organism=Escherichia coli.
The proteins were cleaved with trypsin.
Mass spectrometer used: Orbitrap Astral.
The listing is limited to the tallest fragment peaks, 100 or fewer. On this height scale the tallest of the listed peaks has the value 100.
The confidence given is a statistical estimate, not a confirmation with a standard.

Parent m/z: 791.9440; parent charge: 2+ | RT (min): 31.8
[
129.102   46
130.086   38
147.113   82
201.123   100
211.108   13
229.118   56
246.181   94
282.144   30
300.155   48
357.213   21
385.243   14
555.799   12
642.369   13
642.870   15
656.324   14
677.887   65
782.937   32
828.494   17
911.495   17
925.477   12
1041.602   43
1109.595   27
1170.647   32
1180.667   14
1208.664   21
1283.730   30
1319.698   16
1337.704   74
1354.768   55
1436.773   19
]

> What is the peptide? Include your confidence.
EVALENVRPTVEVK (prob. 0.99)

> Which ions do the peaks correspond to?
y1 147.113, y2 246.181, y7 828.494, y9 1041.602, y10 1170.647, y11 1283.730, y11++ 642.369, y12 1354.768, y12++ 677.887, b2 229.118, b3 300.155, b6 656.324, b8 911.495, b10 1109.595, b11 1208.664, b12 1337.704, b13 1436.773, y1-H2O 129.102, y1-NH3 130.086, y3-H2O 357.213, b2-H2O 211.108, b3-H2O 282.144, b12-H2O 1319.698, a2 201.123, a11 1180.667, prec-H2O++ 782.937, y11++ 13C 642.870

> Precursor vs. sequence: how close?
A theoretical m/z of 791.9436 puts the error at +0.5 ppm.

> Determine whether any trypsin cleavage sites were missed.
Missed sites: 0.

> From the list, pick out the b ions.
b2, b3, b6, b8, b10, b11, b12 and b13.

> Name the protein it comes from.
Small ribosomal subunit protein uS7 (rpsG, P66607), residues 63 to 76.